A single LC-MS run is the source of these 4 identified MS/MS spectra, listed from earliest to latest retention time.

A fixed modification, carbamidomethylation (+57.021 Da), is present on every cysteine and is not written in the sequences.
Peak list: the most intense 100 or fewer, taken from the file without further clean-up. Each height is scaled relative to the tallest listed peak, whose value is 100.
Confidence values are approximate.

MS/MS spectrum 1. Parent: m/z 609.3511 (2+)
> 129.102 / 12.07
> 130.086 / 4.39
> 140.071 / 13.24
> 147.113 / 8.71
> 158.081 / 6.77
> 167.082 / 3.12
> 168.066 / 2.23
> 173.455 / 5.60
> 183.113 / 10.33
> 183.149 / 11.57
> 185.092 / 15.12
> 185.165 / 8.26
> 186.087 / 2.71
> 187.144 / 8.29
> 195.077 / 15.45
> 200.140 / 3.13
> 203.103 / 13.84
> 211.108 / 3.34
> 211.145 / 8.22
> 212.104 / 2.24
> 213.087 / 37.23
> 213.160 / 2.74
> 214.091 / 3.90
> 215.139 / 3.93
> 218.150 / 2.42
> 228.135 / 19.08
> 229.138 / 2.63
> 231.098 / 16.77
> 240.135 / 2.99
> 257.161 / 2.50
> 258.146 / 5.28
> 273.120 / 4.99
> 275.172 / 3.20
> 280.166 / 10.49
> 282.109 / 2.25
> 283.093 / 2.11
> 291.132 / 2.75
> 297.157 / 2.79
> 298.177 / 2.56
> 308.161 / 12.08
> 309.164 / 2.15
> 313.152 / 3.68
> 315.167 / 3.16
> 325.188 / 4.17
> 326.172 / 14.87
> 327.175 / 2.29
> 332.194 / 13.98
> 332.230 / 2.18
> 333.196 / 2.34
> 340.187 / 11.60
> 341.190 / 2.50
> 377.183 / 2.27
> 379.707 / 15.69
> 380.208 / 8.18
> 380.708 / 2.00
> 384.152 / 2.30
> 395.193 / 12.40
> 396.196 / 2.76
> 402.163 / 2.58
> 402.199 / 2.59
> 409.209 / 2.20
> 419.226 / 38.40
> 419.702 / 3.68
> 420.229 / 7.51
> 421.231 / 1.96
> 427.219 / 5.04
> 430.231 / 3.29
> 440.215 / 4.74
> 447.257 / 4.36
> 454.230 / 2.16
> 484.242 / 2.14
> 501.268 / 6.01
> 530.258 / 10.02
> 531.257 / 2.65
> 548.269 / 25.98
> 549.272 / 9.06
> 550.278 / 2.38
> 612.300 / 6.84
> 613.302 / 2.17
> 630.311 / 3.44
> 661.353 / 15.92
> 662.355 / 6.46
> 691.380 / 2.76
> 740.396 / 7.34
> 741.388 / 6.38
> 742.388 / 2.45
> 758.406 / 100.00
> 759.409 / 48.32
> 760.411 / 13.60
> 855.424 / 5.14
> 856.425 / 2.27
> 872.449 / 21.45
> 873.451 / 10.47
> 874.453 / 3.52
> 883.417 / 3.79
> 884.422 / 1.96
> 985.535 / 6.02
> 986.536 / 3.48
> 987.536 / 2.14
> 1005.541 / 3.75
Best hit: VINSIMLDGKK (prob. 0.90)
Precursor error: +2.2 ppm; Protein match: Small ribosomal subunit protein uS7 (rpsG, Q8RIM0); Protein positions: 26-36; Precursor neutral mass: 1216.688 Da
Fragment ions: 129.10 y1-H2O, 147.11 y1, 185.17 a2, 130.09 y1-NH3, 447.26 y4, 1005.54 y9, 430.23 y4-NH3, 691.38 y6, 213.16 b2, 332.23 y3

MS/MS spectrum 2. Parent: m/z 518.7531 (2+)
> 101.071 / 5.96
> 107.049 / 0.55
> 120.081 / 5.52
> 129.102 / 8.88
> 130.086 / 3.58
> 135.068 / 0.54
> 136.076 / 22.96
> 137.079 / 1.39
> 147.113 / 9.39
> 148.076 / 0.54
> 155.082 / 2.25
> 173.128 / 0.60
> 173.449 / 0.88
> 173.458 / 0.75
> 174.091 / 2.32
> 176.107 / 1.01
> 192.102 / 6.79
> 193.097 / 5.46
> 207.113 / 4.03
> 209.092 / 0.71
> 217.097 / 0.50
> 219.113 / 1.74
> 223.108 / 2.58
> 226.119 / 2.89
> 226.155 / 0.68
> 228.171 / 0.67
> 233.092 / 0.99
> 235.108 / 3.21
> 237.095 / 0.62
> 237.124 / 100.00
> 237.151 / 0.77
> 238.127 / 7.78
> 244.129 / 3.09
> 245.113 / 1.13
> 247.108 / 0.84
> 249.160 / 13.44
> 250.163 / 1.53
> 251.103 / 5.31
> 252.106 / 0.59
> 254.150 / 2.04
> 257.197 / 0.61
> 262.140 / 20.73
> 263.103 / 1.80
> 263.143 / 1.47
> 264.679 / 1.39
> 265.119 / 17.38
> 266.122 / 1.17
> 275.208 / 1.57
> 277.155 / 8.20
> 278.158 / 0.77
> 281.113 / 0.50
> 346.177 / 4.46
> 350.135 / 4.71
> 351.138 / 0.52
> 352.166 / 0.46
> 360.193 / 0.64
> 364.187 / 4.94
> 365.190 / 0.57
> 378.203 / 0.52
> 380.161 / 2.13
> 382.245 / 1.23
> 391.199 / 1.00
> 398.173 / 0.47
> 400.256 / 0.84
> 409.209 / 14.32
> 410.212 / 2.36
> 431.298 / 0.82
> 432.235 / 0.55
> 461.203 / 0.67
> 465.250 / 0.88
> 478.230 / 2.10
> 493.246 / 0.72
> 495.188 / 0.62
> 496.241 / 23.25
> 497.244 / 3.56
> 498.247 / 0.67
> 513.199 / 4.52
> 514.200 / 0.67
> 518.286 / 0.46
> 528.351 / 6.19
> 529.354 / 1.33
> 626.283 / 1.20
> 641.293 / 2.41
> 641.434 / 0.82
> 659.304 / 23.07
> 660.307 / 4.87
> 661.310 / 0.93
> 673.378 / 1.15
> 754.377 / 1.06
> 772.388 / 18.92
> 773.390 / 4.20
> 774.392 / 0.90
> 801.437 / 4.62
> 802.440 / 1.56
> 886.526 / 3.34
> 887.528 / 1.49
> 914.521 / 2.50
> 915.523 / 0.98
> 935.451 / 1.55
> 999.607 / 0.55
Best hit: TYIYSFDK (prob. 0.99)
Precursor error: +0.3 ppm; Protein match: DUF2846 domain-containing protein (HMPREF0397_0730, D5RBZ5); Protein positions: 129-136; Precursor neutral mass: 1035.492 Da
Fragment ions: 237.12 a2, 496.24 y4, 659.30 y5, 136.08 imm(Y), 262.14 y2, 772.39 y6, 265.12 b2, 409.21 y3, 249.16 YI-CO internal, 147.11 y1, 129.10 y1-H2O, 277.16 YI internal, 238.13 a2+i, 120.08 imm(F), 251.10 YS internal, 364.19 IYS internal, 660.31 y5+i, 350.14 SFD internal, 513.20 YSFD internal, 346.18 IYS-H2O internal, 773.39 y6+i, 207.11 SF-CO internal, 130.09 y1-NH3, 497.24 y4+i, 235.11 SF internal, 244.13 y2-H2O, 223.11 YS-CO internal, 641.29 y5-H2O, 410.21 y3+i, 380.16 YSF-H2O internal, 478.23 y4-H2O, 263.10 FD internal, 935.45 y7, 250.16 YI-CO internal+i, 263.14 y2+i, 137.08 imm(Y)+i, 266.12 b2+i, 245.11 y2-NH3, 754.38 y6-H2O, 391.20 y3-H2O, 233.09 YS-H2O internal, 661.31 y5+2i, 774.39 y6+2i, 247.11 b2-H2O, 278.16 YI internal+i, 514.20 YSFD internal+i, 498.25 y4+2i, 360.19 b3-H2O, 252.11 YS internal+i, 365.19 IYS internal+i, 378.20 b3, 351.14 SFD internal+i, 217.10 SF-H2O internal, 398.17 YSF internal
Likely also present: FRQLAGAGLIPGVKK, 3+, precursor 518.99. Ions: 275.21 y2, 431.30 y4, 432.24 b3, 528.35 y5, 641.43 y6, 673.38 b6, 801.44 b8, 914.52 b9

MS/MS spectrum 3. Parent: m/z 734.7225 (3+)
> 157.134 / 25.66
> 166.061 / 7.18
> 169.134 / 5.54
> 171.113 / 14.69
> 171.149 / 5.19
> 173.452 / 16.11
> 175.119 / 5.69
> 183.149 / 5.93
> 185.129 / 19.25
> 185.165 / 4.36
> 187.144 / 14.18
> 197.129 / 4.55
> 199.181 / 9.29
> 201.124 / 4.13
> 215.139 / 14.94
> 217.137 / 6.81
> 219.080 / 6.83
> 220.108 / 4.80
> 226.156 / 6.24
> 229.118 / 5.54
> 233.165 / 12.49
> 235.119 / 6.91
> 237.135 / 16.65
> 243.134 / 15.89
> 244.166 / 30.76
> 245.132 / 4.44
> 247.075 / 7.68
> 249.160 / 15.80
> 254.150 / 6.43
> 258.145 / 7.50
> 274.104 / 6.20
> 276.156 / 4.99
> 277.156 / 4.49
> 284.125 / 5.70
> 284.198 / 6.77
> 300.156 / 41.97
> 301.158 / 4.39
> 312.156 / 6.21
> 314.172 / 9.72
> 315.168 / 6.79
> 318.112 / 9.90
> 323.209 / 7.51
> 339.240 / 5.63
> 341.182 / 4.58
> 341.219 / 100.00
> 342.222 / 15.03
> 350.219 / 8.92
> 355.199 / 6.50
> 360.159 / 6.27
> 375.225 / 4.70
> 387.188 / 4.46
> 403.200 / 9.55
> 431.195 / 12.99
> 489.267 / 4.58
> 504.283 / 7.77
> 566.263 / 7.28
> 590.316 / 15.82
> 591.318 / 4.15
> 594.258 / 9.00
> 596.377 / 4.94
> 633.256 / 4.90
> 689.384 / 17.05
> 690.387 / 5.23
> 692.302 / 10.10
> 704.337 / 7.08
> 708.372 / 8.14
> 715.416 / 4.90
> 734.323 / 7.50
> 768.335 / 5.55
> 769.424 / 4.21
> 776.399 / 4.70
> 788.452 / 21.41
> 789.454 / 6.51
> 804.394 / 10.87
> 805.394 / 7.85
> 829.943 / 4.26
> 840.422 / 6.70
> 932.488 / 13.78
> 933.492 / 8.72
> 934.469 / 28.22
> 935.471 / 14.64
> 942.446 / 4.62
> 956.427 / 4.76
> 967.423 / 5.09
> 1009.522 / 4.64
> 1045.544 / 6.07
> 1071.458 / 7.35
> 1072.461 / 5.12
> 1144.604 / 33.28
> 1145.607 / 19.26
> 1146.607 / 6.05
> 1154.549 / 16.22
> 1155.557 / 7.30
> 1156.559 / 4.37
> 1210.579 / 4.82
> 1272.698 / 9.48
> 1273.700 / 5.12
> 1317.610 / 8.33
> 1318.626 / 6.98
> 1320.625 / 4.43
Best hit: IADMIESGIKPIPEGFYPPK (prob. 0.99)
Precursor error: +0.7 ppm; Protein match: DNA polymerase III PolC-type (polC, D5RFY0); Protein positions: 813-832; Precursor neutral mass: 2201.146 Da
Fragment ions: 341.22 y3, 300.16 b3, 1144.60 y10, 244.17 y2, 934.47 y8, 157.13 a2, 1145.61 y10+i, 185.13 b2, 342.22 y3+i, 171.11 y3^2, 935.47 y8+i, 431.20 b4, 318.11 ADM internal, 403.20 a4, 1272.70 y11, 594.26 PEGFY internal, 708.37 y6, 504.28 y4, 323.21 y3-H2O, 258.15 SGI internal, 360.16 DMI internal, 226.16 y2-H2O, 274.10 ESG internal, 1146.61 y10+2i, 284.13 PEG internal, 339.24 IKP internal, 1273.70 y11+i, 1009.52 y18^2, 387.19 IESG internal, 301.16 b3+i, 829.94 y15^2
Likely also present: LTFTPHIDGGDYVVVTNVEK, 3+, precursor 735.38. Ions: 215.14 b2, 276.16 y2, 375.23 y3, 489.27 y4, 590.32 y5, 689.38 y6, 788.45 y7, 1154.55 b11, 1317.61 b12

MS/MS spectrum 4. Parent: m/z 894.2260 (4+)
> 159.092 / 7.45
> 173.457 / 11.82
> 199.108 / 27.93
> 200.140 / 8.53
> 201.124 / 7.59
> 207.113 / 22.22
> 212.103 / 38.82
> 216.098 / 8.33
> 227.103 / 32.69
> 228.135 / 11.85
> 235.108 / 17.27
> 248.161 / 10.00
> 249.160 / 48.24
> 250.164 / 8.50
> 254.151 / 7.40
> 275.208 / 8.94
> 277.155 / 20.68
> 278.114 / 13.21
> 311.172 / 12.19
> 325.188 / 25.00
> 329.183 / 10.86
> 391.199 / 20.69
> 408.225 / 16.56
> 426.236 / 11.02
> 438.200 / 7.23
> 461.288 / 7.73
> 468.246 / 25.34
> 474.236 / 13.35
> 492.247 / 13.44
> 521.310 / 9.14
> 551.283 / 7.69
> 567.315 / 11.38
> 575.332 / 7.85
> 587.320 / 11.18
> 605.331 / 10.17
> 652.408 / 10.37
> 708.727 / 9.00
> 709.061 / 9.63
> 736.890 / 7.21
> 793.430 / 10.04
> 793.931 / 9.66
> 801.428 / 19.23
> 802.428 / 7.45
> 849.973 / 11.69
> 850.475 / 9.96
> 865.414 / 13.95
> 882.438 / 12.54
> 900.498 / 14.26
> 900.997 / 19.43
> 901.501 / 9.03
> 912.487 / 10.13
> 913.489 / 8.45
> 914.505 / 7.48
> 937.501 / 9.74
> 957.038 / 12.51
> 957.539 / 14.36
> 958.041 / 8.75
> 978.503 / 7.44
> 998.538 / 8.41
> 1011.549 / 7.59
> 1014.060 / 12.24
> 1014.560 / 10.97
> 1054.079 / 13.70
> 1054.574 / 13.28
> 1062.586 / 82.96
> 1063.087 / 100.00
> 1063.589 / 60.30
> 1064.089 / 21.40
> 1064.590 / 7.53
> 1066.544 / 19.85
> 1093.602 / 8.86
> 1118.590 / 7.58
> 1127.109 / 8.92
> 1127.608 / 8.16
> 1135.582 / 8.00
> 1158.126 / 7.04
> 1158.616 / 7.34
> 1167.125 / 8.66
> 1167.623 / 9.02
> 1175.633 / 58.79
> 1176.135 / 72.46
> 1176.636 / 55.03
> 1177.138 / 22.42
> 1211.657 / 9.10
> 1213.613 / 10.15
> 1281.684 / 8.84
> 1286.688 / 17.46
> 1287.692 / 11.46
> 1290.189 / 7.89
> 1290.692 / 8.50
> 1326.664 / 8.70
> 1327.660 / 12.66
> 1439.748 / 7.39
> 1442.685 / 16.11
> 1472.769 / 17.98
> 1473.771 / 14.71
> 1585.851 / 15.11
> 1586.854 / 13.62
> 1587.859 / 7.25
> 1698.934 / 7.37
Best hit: YLNTLYNLGTAPEPNLTILWSERLPENWKK (prob. 0.99)
Precursor error: +2.3 ppm; Protein match: Formate acetyltransferase (pflB, D5RDZ7); Protein positions: 344-373; Precursor neutral mass: 3572.875 Da
Fragment ions: 1063.09 y17^2+i, 1062.59 y17^2, 1176.14 y19^2+i, 1063.59 y17^2+2i, 1175.63 y19^2, 1176.64 y19^2+2i, 249.16 a2, 212.10 PN internal, 227.10 PE internal, 199.11 PE-CO internal, 325.19 PNL internal, 1177.14 y19^2+3i, 1064.09 y17^2+3i, 391.20 b3, 277.16 b2, 901.00 y14^2+i, 801.43 y6, 1472.77 y11, 1286.69 y10, 1585.85 y12, 1473.77 y11+i, 957.54 y15^2+i, 900.50 y14^2, 865.41 b7-NH3, 1054.08 y17-NH3^2, 1586.85 y12+i, 492.25 b4, 474.24 b4-H2O, 1054.57 y17-NH3^2+i, 278.11 YN internal, 882.44 b7, 957.04 y15^2, 1014.06 y16^2, 311.17 LNT-H2O internal, 228.14 LN internal, 849.97 y13^2, 1287.69 y10+i, 587.32 b5-H2O, 426.24 PNLT internal, 1014.56 y16^2+i, 329.18 LNT internal, 652.41 PNLTIL internal, 605.33 b5, 793.43 y12^2, 850.48 y13^2+i, 793.93 y12^2+i, 709.06 y17^3+i, 901.50 y14^2+2i, 1167.62 y19-NH3^2+i, 708.73 y17^3, 275.21 y2, 1127.11 y18^2, 1281.68 y22-NH3^2, 958.04 y15^2+2i, 1167.13 y19-NH3^2, 200.14 LN-CO internal, 250.16 a2+i, 1290.69 y22^2+i, 216.10 NT internal, 1127.61 y18^2+i, 1135.58 b10-H2O, 1290.19 y22^2, 575.33 y4, 461.29 y3, 551.28 PEPNL internal, 1118.59 y18-NH3^2, 914.51 y7, 159.09 imm(W), 802.43 y6+i, 978.50 b8-NH3, 1698.93 y13, 1587.86 y12+2i, 438.20 PEPN internal, 736.89 y11^2

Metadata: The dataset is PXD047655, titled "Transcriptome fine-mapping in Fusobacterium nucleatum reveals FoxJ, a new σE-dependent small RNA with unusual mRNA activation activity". The material is from Fusobacterium nucleatum subsp. nucleatum ATCC 23726. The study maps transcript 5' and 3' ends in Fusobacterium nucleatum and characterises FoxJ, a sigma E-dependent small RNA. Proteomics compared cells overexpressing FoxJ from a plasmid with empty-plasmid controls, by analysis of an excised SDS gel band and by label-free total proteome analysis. The peptides result from digestion with trypsin. Which instrument and fragmentation? Orbitrap Fusion and HCD.